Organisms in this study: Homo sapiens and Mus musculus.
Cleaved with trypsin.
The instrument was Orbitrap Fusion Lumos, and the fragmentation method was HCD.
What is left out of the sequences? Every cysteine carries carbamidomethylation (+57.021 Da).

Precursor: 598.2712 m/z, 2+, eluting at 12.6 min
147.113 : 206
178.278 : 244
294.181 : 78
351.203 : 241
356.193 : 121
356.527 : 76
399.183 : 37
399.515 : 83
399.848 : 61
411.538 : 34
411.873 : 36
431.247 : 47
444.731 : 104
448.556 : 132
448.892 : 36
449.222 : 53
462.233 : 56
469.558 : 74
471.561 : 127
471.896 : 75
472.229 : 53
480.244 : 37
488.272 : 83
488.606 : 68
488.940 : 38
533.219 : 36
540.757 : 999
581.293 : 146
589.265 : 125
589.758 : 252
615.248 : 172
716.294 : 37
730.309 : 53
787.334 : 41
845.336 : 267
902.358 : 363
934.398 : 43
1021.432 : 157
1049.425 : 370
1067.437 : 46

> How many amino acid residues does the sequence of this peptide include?
It has 10 residues.

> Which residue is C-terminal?
K (lysine).

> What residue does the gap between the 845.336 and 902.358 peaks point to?
For a gap of 57.022, the match is glycine (G), with residue mass 57.021.

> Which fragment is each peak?
y(1) at 147.113, y(2) at 294.181, y(3) at 351.203, y(4)-H2O at 462.233, y(4) at 480.244, y(9)(2+) at 540.757, y(5) at 581.293, precursor-H2O(2+) at 589.265, precursor-NH3(2+) at 589.758, b(5) at 615.248, b(6) at 716.294, b(7) at 845.336, b(8) at 902.358, a(9) at 1021.432, b(9) at 1049.425

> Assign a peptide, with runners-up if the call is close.
DNRNDTEGFK, 0.99